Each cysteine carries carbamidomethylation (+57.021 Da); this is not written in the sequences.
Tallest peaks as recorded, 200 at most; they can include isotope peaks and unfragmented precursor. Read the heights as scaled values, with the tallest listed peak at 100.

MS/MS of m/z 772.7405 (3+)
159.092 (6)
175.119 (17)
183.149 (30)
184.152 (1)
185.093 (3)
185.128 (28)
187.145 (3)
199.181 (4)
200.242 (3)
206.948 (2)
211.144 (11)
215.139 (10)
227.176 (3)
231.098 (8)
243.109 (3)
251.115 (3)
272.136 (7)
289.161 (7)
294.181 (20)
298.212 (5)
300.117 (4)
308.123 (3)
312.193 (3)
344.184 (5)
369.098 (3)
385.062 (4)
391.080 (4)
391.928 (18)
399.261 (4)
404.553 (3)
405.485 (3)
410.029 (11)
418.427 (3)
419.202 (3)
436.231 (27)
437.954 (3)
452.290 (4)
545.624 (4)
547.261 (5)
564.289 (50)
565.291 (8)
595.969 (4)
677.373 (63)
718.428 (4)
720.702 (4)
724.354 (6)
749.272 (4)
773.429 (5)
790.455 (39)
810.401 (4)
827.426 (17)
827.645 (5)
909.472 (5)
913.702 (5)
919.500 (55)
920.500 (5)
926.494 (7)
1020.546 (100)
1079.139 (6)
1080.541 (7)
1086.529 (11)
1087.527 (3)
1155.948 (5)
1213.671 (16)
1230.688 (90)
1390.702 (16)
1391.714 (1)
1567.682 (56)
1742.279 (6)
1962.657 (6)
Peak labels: y1 +R at 175.119, y2 +N at 289.161, y3 +F at 436.231, y4 +Q at 564.289, y5 +L at 677.373, y6 +L at 790.455, y7 +E at 919.500, y8 +T at 1020.546, y10 +PL at 1230.688, y11 +C at 1390.702, b2 +AI at 185.128, b3 +L at 298.212, b4 +T at 399.261, b8 at 827.426, b9 +V at 926.494, b10 +C at 1086.529, y2-NH3 at 272.136, y3-NH3 at 419.202, y4-NH3 at 547.261, b5-H2O at 452.290, b8-NH3 at 810.401, b9-NH3 at 909.472, int PL-CO at 183.149, int LT-CO at 187.145, int IL-CO at 199.181, int PL at 211.144, int LT at 215.139, int IL at 227.176, int TE at 231.098, int NQ at 243.109, int PLT-H2O at 294.181, int PLT at 312.193, int LTE at 344.184, int PL-CO M+1 at 184.152, y4 M+1 at 565.291, y7 M+1 at 920.500, b10 M+1 at 1087.527, y11 M+1 at 1391.714
Hits:
1. AILTANQDVCPLTELLQFNR (prob. 0.99)
Modified residues: only the fixed ones
Chemical formula: C101H166N28O32S
Precursor error: +2.3 ppm
Cleavages seen: 14 of 19
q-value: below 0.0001
Protein match: HTH La-type RNA-binding domain-containing protein (A0A3Q0KII0)
Protein positions: 555-574
Observed mass: 2315.200 Da
Residues the ladder does not order: A1-I2, A5-D8, P11-L12

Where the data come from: This sample is of Schistosoma mansoni origin. The sample: material: esophageal fragment; time: adult, 45 days after mouse infection. Digestion of the proteins employed trypsin.